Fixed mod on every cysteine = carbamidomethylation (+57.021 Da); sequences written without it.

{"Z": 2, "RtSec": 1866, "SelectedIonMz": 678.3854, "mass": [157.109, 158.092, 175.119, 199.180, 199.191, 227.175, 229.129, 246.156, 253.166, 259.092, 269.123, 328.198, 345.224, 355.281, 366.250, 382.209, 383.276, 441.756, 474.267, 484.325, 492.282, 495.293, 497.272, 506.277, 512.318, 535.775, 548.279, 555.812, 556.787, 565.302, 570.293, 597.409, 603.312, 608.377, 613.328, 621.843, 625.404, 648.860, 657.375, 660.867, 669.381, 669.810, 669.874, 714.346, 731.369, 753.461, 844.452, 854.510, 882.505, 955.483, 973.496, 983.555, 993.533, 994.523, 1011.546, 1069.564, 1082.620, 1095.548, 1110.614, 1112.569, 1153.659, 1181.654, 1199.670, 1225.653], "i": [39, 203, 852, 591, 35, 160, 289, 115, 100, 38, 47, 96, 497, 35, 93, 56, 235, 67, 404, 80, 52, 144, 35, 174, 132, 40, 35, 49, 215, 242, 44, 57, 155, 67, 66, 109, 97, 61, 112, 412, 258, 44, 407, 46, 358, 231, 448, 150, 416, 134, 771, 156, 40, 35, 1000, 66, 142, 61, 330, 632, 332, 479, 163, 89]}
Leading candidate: LIRELQEEVAR
Chance of being right: 99%
Modified residues: none; Elemental formula: C58H102N18O19; Mass error: -0.5 ppm; Share of listed intensity explained: 90%; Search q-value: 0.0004; Protein: Kinesin-like protein KIF1C (KIF1C, O43896); Position in protein: 362-372; Taxon: Homo sapiens; Precursor neutral mass: 1354.756 Da; Order taken from the database: none
What each peak is: 175.12 is y1; 246.16 is y2; 345.22 is y3; 474.27 is y4; 603.31 is y5; 731.37 is y6; 844.45 is y7; 973.50 is y8; 565.30 is y9++; 621.84 is y10++; 227.18 is b2; 383.28 is b3; 512.32 is b4; 625.40 is b5; 753.46 is b6; 882.51 is b7; 441.76 is b7++; 1011.55 is b8; 506.28 is b8++; 1110.61 is b9; 555.81 is b9++; 1181.65 is b10; 157.11 is y1-H2O; 158.09 is y1-NH3; 229.13 is y2-NH3; 328.20 is y3-NH3; 714.35 is y6-NH3; 955.48 is y8-H2O; 1112.57 is y9-NH3; 556.79 is y9-NH3++; 1225.65 is y10-NH3; 613.33 is y10-NH3++; 366.25 is b3-NH3; 495.29 is b4-NH3; 608.38 is b5-NH3; 993.53 is b8-H2O; 994.52 is b8-NH3; 497.27 is b8-H2O++; 199.18 is a2; 355.28 is a3; 484.33 is a4; 597.41 is a5; 854.51 is a7; 983.56 is a8; 1082.62 is a9; 1153.66 is a10; 669.38 is precursor-H2O++; 669.87 is precursor-NH3++; 259.09 is internal EE

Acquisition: Proteins were proteolysed with trypsin. MS/MS acquired on Orbitrap Fusion.